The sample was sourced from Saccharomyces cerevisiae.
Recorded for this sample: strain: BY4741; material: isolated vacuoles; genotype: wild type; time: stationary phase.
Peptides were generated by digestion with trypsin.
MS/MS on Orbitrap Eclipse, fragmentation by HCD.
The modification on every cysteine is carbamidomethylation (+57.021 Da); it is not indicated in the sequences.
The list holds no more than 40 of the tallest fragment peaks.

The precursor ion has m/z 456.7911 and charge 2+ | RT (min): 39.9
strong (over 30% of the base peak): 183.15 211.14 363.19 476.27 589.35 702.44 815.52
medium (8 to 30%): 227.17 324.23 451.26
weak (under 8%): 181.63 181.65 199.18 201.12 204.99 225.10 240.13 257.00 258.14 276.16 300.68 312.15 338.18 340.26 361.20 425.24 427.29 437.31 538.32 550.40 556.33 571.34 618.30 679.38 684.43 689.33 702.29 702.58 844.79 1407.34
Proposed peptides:
#1 PLLLLSEK (firm)
Modifications: none
Elemental formula: C43H77N9O12
Theoretical neutral mass: 911.5692 Da
Error: -1.7 ppm
Backbone bonds with an ion: 6 of 7
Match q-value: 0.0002
Precursor neutral mass: 911.568 Da
Order not shown by the fragments: E7-K8
Matched peaks:
276.16,y2
363.19,y3
476.27,y4
589.35,y5
702.44,y6
815.52,y7
211.14,b2
324.23,b3
437.31,b4
258.14,y2-H2O
571.34,y5-H2O
684.43,y6-H2O
183.15,a2
199.18,int LL-CO
201.12,int LS
227.17,int LL
340.26,int LLL
427.29,int LLLS